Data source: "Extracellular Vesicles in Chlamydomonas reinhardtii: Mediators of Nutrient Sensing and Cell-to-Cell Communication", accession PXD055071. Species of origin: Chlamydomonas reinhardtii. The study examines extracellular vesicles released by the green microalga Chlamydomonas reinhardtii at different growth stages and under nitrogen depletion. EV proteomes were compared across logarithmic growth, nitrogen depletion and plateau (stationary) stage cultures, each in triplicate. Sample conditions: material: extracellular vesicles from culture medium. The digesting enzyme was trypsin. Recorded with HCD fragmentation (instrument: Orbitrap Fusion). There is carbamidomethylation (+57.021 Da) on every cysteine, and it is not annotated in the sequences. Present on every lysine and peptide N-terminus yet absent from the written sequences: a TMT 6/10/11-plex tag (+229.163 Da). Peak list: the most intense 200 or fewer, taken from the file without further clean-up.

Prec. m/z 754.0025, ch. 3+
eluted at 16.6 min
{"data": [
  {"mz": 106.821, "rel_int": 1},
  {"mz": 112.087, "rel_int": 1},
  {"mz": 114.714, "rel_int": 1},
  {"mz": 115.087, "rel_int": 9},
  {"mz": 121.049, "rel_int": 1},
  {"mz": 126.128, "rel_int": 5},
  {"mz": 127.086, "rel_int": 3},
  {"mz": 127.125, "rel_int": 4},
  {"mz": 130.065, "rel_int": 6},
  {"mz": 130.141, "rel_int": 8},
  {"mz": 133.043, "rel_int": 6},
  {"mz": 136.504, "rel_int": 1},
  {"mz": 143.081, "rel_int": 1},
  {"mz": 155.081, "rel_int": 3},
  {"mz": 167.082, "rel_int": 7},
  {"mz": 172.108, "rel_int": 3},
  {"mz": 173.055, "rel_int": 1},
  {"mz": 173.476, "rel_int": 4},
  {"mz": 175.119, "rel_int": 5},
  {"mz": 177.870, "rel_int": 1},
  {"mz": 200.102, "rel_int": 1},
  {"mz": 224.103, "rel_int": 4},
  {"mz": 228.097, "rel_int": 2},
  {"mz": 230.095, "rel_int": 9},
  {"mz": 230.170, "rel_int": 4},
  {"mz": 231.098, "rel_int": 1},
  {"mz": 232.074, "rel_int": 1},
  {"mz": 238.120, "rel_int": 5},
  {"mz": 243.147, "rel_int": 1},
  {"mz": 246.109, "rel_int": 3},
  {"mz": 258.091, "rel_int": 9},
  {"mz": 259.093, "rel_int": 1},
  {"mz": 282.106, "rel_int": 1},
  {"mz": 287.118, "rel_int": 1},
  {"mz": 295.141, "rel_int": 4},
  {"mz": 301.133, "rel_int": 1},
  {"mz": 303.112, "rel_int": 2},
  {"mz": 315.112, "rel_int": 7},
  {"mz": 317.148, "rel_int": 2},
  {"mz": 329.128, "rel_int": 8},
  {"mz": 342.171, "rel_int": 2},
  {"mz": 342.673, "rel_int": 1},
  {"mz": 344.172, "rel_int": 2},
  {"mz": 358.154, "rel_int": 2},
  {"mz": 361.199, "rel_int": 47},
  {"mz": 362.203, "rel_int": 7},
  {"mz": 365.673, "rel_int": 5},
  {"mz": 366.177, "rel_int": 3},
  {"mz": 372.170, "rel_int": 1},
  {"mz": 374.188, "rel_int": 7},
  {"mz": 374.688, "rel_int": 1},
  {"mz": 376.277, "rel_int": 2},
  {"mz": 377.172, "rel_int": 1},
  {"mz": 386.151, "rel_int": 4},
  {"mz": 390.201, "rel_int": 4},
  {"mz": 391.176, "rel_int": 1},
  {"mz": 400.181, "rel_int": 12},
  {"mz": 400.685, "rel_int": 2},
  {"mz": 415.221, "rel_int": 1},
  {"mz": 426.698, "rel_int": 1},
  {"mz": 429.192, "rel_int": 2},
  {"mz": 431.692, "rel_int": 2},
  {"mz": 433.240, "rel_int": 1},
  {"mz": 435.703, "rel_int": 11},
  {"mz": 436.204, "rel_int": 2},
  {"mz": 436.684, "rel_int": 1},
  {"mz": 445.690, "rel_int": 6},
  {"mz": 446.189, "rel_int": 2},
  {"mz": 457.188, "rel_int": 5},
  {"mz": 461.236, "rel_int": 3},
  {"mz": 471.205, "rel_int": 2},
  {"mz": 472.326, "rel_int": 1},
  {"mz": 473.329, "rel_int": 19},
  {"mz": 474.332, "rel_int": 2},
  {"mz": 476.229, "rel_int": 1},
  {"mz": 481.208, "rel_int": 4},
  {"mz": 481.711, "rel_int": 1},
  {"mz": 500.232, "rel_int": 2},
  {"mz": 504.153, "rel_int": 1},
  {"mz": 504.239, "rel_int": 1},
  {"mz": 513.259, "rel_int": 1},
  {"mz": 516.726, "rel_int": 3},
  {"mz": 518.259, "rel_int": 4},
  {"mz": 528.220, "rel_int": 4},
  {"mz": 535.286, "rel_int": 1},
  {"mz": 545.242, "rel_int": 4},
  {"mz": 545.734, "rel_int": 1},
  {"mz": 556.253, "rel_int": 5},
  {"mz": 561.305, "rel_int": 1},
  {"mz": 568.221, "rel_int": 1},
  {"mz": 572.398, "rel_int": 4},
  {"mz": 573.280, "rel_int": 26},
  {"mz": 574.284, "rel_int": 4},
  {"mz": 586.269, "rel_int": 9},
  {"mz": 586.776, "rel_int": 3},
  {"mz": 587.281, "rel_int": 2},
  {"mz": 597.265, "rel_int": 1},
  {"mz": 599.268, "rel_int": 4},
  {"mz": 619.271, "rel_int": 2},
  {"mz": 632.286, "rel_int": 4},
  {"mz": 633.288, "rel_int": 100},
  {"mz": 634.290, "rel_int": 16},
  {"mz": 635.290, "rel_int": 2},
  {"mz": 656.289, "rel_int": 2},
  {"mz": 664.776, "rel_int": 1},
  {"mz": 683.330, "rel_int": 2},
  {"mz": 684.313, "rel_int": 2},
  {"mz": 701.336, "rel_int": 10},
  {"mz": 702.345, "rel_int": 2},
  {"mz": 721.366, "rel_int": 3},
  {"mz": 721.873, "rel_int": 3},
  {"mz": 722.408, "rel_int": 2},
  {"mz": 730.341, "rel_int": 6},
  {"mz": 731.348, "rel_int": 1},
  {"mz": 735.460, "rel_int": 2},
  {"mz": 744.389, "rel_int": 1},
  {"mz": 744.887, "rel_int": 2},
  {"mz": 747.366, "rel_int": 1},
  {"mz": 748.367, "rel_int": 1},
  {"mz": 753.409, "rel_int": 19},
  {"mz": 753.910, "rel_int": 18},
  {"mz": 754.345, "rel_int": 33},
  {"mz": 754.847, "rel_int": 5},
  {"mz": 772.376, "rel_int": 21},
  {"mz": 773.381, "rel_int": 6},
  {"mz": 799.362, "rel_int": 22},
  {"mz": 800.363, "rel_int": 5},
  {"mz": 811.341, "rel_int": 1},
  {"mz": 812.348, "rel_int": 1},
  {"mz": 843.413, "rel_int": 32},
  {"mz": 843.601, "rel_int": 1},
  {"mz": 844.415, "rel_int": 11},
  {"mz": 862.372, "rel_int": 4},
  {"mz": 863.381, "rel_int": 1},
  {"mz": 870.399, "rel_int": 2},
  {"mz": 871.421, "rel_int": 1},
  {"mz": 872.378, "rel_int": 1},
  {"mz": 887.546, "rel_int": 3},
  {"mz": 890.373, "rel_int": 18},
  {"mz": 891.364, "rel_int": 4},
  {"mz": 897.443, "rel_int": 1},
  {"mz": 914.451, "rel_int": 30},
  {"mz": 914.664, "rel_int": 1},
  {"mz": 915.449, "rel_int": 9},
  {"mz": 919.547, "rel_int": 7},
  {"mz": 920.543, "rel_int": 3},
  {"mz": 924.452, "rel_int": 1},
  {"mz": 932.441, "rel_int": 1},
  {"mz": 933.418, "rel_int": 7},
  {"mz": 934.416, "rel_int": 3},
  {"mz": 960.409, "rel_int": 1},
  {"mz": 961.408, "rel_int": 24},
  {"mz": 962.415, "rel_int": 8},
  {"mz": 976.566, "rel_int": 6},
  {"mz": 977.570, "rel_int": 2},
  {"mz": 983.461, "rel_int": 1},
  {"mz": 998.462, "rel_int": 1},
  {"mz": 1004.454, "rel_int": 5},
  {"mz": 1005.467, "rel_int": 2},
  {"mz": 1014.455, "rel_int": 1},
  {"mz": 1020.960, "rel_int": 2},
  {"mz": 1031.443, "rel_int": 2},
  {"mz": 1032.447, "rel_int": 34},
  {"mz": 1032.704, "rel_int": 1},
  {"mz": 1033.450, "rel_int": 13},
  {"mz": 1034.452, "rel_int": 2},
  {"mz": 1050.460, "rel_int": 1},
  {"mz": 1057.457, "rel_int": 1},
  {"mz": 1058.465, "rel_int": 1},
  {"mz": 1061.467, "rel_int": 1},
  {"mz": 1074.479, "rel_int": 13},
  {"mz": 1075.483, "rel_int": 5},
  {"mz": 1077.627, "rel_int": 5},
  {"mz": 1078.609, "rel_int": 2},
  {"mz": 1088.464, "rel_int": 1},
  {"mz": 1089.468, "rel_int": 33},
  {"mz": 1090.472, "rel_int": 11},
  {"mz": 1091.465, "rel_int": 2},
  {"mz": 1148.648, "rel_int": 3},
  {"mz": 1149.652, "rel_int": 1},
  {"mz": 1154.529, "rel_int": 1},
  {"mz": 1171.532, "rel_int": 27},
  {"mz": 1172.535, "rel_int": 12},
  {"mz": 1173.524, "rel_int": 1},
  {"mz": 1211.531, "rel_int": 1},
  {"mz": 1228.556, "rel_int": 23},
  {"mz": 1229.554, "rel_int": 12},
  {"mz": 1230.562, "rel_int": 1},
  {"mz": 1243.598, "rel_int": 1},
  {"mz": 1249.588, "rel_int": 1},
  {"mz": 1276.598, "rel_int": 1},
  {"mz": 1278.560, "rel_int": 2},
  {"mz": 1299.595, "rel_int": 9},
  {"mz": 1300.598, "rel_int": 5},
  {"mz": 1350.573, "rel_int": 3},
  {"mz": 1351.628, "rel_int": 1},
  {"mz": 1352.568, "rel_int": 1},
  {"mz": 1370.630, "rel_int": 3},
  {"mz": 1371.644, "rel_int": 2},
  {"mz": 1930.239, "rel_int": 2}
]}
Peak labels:
| m/z | ion |
|---|---|
| 175.119 | y1 +R |
| 361.199 | y2 +W |
| 476.229 | y3 +D |
| 573.280 | y4 +P |
| 701.336 | y5 +Q |
| 772.376 | y6 +A |
| 843.413 | y7 +A |
| 914.451 | y8 +A |
| 1074.479 | y9 +C |
| 1171.532 | y10 +P |
| 586.269 | y10^2+ |
| 1228.556 | y11 +G |
| 1299.595 | y12 +A |
| 1370.630 | y13 +A |
| 390.201 | b1 +C |
| 461.236 | b2 +A |
| 518.259 | b3 +G |
| 633.288 | b4 +D |
| 730.341 | b5 +P |
| 890.373 | b6 +C |
| 961.408 | b7 +A |
| 1032.447 | b8 +A |
| 1089.468 | b9 +G |
| 344.172 | y2-NH3 |
| 556.253 | y4-NH3 |
| 683.330 | y5-H2O |
| 684.313 | y5-NH3 |
| 342.171 | y5-H2O^2+ |
| 1057.457 | y9-NH3 |
| 1211.531 | y11-NH3 |
| 433.240 | a2 |
| 702.345 | a5 |
| 862.372 | a6 |
| 933.418 | a7 |
| 1004.454 | a8 |
| 1061.467 | a9 |
| 115.087 | int AA-CO |
| 127.086 | int GP-CO |
| 143.081 | int AA |
| 155.081 | int GP |
| 172.108 | int AQ-CO |
| 173.055 | int GD |
| 200.102 | int AQ |
| 230.095 | int PC-CO |
| 232.074 | int CA |
| 258.091 | int PC |
| 303.112 | int CAA |
| 315.112 | int GPC |
| 329.128 | int PCA |
| 386.151 | int AGPC |
| 457.188 | int PCAAG |
| 471.205 | int PCAAA |
| 112.087 | imm. R-NH3 |
| 133.043 | imm. C(cam) |
| 230.170 | intact tag |
| 126.128 | tag reporter |
| 127.125 | tag reporter |
| 130.141 | tag reporter |
| 231.098 | int PC-CO isotope |
| 259.093 | int PC isotope |
| 342.673 | y5-H2O^2+ isotope |
| 362.203 | y2 isotope |
| 574.284 | y4 isotope |
| 586.776 | y10^2+ isotope |
| 587.281 | y10^2+ 2nd isotope |
| 634.290 | b4 isotope |
| 635.290 | b4 2nd isotope |
| 731.348 | b5 isotope |
| 773.381 | y6 isotope |
| 844.415 | y7 isotope |
| 863.381 | a6 isotope |
| 915.449 | y8 isotope |
| 934.416 | a7 isotope |
| 962.415 | b7 isotope |
| 1033.450 | b8 isotope |
| 1034.452 | b8 2nd isotope |
| 1058.465 | y9-NH3 isotope |
| 1075.483 | y9 isotope |
| 1090.472 | b9 isotope |
| 1172.535 | y10 isotope |
| 1229.554 | y11 isotope |
| 1230.562 | y11 2nd isotope |
| 1300.598 | y12 isotope |
| 1371.644 | y13 isotope |
Candidates, best first:
- CAGDPCAAGPCAAAQPDWR, 99%
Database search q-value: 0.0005
From protein: Kazal-like domain-containing protein (CHLRE_14g632450v5, A0A2K3CYT0)
Position in protein: 495-513
Organism: Chlamydomonas reinhardtii